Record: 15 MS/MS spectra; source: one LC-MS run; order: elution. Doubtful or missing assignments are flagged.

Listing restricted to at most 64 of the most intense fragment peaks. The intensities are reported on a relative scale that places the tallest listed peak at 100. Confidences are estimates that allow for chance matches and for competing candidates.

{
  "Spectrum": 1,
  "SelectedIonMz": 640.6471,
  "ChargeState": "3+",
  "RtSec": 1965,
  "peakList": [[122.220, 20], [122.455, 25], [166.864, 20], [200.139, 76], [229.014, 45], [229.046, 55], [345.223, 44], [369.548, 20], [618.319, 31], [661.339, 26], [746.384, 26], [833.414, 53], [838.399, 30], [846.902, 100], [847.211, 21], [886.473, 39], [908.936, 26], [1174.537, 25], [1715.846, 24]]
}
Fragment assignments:
a2+	200.139
y3+	345.223
y6+	618.319
b5+	661.339
y8+	833.414
y15++	846.902
Hits:
1. NIYRNPQNSSQSADGLR (highly likely, 90%)

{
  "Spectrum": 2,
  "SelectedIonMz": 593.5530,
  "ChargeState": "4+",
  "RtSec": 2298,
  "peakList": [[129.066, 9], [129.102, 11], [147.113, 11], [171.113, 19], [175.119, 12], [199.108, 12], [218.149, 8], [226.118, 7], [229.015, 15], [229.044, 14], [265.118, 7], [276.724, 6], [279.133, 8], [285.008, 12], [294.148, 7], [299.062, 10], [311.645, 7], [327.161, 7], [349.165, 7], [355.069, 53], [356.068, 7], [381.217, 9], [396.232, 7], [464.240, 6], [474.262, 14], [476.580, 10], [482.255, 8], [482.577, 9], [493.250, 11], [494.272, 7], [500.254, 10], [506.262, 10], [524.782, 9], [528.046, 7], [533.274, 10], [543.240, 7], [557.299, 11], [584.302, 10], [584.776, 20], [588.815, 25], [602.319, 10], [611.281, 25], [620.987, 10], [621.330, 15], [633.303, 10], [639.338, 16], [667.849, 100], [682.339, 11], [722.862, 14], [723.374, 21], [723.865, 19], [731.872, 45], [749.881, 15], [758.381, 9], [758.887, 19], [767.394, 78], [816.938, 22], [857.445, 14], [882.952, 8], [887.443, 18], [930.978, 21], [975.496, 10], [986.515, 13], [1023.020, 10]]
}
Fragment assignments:
b2+	129.066
VA internal	171.113
y1+	175.119
PT internal	199.108
b3+	226.118
b4+	327.161
y8++	474.262
y9++	524.782
y5+	557.299
y10++	588.815
PTPSPM internal	611.281
y17+++	620.987
y11++	639.338
y12++	667.849
y19+++	682.339
y13-H2O++	722.862
y13-NH3++	723.374
y13++	731.872
y14-H2O++	758.381
y14-NH3++	758.887
y14++	767.394
y15++	816.938
y17++	930.978
y19++	1023.020
Hits:
1. GAPTPSPMVAQGTQTPHRPSTPR (almost certain, 99%)

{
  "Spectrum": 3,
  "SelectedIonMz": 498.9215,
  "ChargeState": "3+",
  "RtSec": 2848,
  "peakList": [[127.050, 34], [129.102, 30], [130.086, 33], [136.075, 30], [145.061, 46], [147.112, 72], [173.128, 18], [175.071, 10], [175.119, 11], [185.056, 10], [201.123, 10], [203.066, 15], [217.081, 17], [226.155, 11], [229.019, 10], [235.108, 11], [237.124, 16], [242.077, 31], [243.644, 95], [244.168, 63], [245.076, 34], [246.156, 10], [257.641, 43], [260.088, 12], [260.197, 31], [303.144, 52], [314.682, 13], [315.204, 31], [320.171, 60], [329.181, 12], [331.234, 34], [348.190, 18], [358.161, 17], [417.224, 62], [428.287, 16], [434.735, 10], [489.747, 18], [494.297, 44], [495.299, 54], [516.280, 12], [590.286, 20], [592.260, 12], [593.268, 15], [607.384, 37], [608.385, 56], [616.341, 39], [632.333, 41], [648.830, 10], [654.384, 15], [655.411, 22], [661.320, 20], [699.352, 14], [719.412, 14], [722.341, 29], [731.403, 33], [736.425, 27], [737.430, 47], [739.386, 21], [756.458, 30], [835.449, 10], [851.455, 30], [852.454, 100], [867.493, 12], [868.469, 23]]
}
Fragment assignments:
y1+	175.119
y2+	246.156
y8++	434.735
y6+	632.333
y12++	648.830
y13++	699.352
y7+	731.403
y8+	868.469
Hits:
1. PTADEIHVTVGEAR (more likely than not, 80%)

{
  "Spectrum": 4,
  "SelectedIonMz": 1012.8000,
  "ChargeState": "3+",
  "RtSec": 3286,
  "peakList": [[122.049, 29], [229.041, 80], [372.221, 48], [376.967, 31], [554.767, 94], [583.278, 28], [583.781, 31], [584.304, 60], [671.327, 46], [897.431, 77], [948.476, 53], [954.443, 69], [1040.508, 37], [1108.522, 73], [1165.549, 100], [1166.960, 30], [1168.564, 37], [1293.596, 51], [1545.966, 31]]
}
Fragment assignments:
y4+	372.221
y12++	554.767
y13++	583.278
y13++ isotope	583.781
y6+	584.304
y7+	671.327
y9+	897.431
y10+	954.443
b15+	1040.508
y12+	1108.522
y13+	1165.549
b17+	1168.564
y15+	1293.596
Hits:
1. GLGAGAGAGGSAGGVGATGGAGC(cam)AGAGPGGPESPDAGPK with an M+1 precursor (highly likely, 90%)

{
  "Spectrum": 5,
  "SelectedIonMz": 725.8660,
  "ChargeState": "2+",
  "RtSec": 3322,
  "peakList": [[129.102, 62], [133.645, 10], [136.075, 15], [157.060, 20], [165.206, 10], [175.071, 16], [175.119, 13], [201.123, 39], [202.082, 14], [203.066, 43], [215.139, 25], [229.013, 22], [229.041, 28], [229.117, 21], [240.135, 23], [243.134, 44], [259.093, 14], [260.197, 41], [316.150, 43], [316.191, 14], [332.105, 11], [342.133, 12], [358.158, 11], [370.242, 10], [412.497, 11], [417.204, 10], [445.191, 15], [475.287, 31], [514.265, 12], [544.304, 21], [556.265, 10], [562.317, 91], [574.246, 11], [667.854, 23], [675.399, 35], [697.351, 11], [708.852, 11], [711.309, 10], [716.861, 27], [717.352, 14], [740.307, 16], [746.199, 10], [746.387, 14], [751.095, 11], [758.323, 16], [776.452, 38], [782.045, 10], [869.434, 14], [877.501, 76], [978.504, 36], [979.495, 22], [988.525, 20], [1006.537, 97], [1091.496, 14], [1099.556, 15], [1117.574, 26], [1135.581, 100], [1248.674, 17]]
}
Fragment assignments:
a2+	175.071
IS internal	201.123
b2+	203.066
TI internal	215.139
N(deam)I internal	229.117
IE internal	243.134
EE internal	259.093
y2+	260.197
b3+	316.150
N(deam)IE internal	358.158
y3-H2O+	370.242
b4+	445.191
y4+	475.287
y5-H2O+	544.304
y5+	562.317
y6+	675.399
precursor-H2O++	716.861
precursor-NH3++	717.352
b7-H2O+	758.323
y7+	776.452
y8+	877.501
y9-H2O+	988.525
y9+	1006.537
y10-H2O+	1117.574
y10+	1135.581
y11+	1248.674
Hits:
1. SN(deam)IEETTISSQKI (highly likely, 90%)

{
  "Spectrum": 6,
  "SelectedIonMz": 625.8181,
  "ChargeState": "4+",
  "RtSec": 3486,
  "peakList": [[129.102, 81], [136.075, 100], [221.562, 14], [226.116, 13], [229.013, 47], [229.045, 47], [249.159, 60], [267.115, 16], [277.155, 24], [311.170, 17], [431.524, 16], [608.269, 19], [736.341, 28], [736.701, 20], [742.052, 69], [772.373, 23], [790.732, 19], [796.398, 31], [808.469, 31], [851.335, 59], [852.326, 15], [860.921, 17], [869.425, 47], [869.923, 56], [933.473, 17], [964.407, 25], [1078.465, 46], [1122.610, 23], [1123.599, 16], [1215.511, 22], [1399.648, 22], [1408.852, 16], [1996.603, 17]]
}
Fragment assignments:
imm. Y	136.075
a2+	249.159
b2+	277.155
y10++	608.269
y20+++	742.052
y21+++	796.398
y7+	851.335
y15-NH3++	860.921
y15++	869.425
y15++ isotope	869.923
y16++	933.473
y8+	964.407
y9+	1078.465
y10+	1215.511
y12+	1399.648
Hits:
1. IYSGTIKPQLAIHNIN(deam)GNC(cam)TER (more likely than not, 70%)
2. IYSGTIKPQLAIHNINGN(deam)C(cam)TER (less likely, 15%)
The fragments leave the site open.

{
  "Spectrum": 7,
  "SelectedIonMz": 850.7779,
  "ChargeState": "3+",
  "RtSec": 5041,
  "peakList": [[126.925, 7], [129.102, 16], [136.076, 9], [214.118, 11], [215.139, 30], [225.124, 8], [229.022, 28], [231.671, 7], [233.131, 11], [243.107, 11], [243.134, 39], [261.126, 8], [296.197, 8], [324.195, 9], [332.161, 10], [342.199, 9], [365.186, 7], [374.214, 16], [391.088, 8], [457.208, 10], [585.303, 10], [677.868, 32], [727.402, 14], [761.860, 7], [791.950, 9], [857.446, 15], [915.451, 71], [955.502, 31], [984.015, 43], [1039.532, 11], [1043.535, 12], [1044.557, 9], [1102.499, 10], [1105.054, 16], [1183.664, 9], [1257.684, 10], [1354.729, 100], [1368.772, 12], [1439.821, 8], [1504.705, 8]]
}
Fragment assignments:
VN internal	214.118
a2+	215.139
b2-H2O+	225.124
NQ internal	243.107
b2+	243.134
b3-H2O+	324.195
b3+	342.199
y3+	374.214
PVME internal	457.208
y12++	677.868
y13++	727.402
y15++	857.446
y8+	915.451
y17++	955.502
y18++	984.015
y19-NH3++	1039.532
y9+	1043.535
y20++	1105.054
y11+	1257.684
y12+	1354.729
Hits:
1. ELVNQGPVMEVPTLKPLSEDQAR (almost certain, 99%)

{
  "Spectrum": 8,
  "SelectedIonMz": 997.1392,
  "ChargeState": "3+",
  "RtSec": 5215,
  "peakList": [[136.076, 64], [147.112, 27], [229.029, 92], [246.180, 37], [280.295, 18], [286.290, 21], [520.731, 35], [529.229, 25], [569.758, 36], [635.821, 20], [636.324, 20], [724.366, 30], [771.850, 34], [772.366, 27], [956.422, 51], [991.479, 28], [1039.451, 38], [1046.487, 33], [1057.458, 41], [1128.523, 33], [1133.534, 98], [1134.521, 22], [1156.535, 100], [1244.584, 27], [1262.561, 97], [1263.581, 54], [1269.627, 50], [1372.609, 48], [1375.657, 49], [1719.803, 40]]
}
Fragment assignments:
imm. Y	136.076
y1+	147.112
y2+	246.180
b9++	529.229
b10-H2O++	569.758
y5+	724.366
b14++	771.850
b8+	956.422
b19-H2O++	991.479
b9-H2O+	1039.451
y8+	1046.487
b9+	1057.458
a10+	1128.523
y9+	1133.534
b10+	1156.535
y10-H2O+	1244.584
y10+	1262.561
b11+	1269.627
y11+	1375.657
y15+	1719.803
Hits:
1. DRFTGESYTVLGDTAIESGQHYWEVK with an M+1 precursor (highly likely, 90%)

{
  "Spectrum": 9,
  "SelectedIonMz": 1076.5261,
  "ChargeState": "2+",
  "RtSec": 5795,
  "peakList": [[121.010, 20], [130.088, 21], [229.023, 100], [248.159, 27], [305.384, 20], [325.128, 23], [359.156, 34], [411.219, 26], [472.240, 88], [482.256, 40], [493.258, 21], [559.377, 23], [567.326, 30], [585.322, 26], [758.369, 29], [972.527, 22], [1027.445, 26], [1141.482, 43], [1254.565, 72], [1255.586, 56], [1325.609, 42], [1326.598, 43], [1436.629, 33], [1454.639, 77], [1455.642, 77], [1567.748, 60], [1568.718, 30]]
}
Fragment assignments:
y1-NH3+	130.088
y2+	248.159
TEQ internal	359.156
y3+	411.219
b4+	472.240
y4+	482.256
b5+	585.322
y6+	758.369
y9+	1027.445
y10+	1141.482
y11+	1254.565
y12+	1325.609
y13-H2O+	1436.629
y13+	1454.639
y13+ isotope	1455.642
y14+	1567.748
Hits:
1. ITEQLIEAINN(-nh3)GDFEAYTK (about even, 60%)
2. ITEQLIEAIN(-nh3)NGDFEAYTK (less likely, 10%)
The fragments leave the site open.

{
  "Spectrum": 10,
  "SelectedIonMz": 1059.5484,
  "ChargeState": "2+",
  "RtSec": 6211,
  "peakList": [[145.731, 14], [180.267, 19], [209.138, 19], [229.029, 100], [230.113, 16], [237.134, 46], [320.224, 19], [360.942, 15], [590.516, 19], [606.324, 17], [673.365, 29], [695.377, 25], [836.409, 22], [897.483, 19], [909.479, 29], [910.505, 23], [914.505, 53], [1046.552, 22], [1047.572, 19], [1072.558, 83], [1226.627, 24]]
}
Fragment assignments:
a2+	209.138
b2+	237.134
b6+	695.377
b8+	909.479
y10+	1046.552
b9+	1072.558
b11+	1226.627
Hits:
1. HVPVVYVDYPGPASLTQIY (highly likely, 90%)

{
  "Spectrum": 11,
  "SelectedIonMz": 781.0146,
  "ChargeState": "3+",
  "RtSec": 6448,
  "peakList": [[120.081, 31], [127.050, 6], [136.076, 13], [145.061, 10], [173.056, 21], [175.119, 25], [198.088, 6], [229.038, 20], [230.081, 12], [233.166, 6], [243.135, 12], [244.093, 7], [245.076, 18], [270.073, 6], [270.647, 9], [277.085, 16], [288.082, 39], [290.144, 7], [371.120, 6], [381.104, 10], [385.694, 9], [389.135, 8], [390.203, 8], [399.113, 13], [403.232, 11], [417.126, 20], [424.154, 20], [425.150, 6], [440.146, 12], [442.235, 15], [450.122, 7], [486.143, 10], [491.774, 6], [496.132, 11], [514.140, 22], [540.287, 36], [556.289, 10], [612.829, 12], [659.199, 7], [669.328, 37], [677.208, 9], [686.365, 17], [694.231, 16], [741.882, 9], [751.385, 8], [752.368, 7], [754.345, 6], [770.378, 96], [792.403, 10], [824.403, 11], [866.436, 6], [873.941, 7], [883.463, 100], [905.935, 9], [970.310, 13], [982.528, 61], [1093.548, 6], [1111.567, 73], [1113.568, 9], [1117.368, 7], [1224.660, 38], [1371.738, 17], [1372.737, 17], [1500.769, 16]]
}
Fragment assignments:
imm. F	120.081
imm. Y	136.076
a2+	145.061
b2+	173.056
y1+	175.119
LE internal	243.135
EN internal	244.093
DE internal	245.076
b3-H2O+	270.073
y4++	270.647
M(ox)E internal	277.085
b3+	288.082
y2+	290.144
y6++	385.694
EFL internal	390.203
b4-H2O+	399.113
y3+	403.232
b4+	417.126
M(ox)EF internal	424.154
NYM(ox) internal	425.150
YM(ox)E internal	440.146
y7++	442.235
y8++	491.774
b5-NH3+	514.140
y4+	540.287
y9++	556.289
y10++	612.829
y5+	669.328
b6-NH3+	677.208
y11++	686.365
b6+	694.231
y12-H2O++	741.882
y6-H2O+	752.368
y6+	770.378
y13-CH4SO++	792.403
y13++	824.403
y7-NH3+	866.436
y14-CH4SO++	873.941
y7+	883.463
y14++	905.935
b8+	970.310
y8+	982.528
y9-H2O+	1093.548
y9+	1111.567
b9+	1117.368
y10+	1224.660
y11+	1371.738
y11+ isotope	1372.737
y12+	1500.769
Hits:
1. N(deam)GDENYM(ox)EFLEVLTEHLDR (almost certain, 98%)

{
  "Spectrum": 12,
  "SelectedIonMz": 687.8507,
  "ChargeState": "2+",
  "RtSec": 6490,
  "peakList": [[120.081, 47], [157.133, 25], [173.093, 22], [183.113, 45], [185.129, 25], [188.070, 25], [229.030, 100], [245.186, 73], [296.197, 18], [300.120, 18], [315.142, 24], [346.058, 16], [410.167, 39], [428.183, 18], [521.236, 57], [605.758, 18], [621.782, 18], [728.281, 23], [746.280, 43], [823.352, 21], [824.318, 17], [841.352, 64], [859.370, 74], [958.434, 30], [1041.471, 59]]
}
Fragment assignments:
AL-CO internal	157.133
TA internal	173.093
AL internal	185.129
y2+	245.186
b5-H2O+	410.167
b5+	428.183
b8-H2O+	728.281
b8+	746.280
b9-H2O+	841.352
b9+	859.370
b10+	958.434
b11-H2O+	1041.471
Hits:
1. DGPSAGC(cam)TIVTALL (highly likely, 90%)

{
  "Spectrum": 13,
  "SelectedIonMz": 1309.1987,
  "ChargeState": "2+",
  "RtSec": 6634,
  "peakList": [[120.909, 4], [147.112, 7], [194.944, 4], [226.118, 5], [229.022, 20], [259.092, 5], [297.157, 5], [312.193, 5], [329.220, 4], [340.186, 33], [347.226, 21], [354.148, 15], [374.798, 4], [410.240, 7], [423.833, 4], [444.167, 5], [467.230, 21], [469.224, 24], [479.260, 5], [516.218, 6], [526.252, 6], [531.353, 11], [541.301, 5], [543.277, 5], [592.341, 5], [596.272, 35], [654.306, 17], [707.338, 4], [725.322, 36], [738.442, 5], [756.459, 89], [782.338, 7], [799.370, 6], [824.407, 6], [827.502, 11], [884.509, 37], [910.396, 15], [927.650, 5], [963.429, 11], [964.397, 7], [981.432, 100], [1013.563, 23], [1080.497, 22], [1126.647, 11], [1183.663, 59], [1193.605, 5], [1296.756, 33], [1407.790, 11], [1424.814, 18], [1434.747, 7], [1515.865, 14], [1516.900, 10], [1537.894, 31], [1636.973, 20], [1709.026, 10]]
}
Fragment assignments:
y1+	147.112
PQ internal	226.118
EE internal	259.092
APQ internal	297.157
y3-H2O+	329.220
PLE internal	340.186
y3+	347.226
b3+	354.148
PQAL internal	410.240
b4+	467.230
PLEEG internal	526.252
y5+	531.353
y12++	592.341
b5+	596.272
PLEEGQ internal	654.306
b6+	725.322
y7-H2O+	738.442
y7+	756.459
b7+	782.338
y8+	827.502
y9+	884.509
b8+	910.396
b9-H2O+	963.429
b9-NH3+	964.397
b9+	981.432
y10+	1013.563
b10+	1080.497
y11+	1126.647
y12+	1183.663
b11+	1193.605
y13+	1296.756
y14-NH3+	1407.790
y14+	1424.814
b13+	1434.747
y15+	1537.894
y16+	1636.973
Hits:
1. C(pyrocam)LPLEEGQAVLQLGIEGAPQALSIK (more likely than not, 70%)

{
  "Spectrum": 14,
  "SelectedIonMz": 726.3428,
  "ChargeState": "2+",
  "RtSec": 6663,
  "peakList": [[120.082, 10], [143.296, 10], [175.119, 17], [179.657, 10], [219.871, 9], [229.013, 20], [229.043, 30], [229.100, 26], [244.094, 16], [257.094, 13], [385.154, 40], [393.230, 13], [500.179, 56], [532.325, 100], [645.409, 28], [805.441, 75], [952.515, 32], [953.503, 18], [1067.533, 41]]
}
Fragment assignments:
imm. F	120.082
y1+	175.119
a2+	229.100
QD internal	244.094
b2+	257.094
b3+	385.154
b4+	500.179
y4+	532.325
y5+	645.409
y6+	805.441
y7+	952.515
y8+	1067.533
Hits:
1. C(pyrocam)LQDFC(cam)LPFLR (more likely than not, 75%)

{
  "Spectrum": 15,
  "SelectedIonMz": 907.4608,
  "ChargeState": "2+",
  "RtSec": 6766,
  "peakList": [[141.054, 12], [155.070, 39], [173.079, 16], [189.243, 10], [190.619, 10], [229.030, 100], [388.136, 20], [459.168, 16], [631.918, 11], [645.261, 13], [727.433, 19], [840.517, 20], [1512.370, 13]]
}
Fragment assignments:
b3+	388.136
b4+	459.168
b5+	645.261
y6+	727.433
y7+	840.517
Hits:
1. C(pyrocam)LMAWESIIPLLQEK (less likely, 35%)

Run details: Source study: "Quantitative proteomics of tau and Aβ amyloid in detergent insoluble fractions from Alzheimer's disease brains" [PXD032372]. organism=Homo sapiens. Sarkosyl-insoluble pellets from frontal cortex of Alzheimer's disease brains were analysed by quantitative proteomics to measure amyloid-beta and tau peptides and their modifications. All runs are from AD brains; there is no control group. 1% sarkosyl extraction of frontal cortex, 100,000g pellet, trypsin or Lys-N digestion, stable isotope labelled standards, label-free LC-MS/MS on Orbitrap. Experimental condition: material: frontal cortex; clinical group: Alzheimer's disease. Enzyme used for proteolysis: trypsin. Spectra were recorded on Orbitrap Eclipse using HCD fragmentation.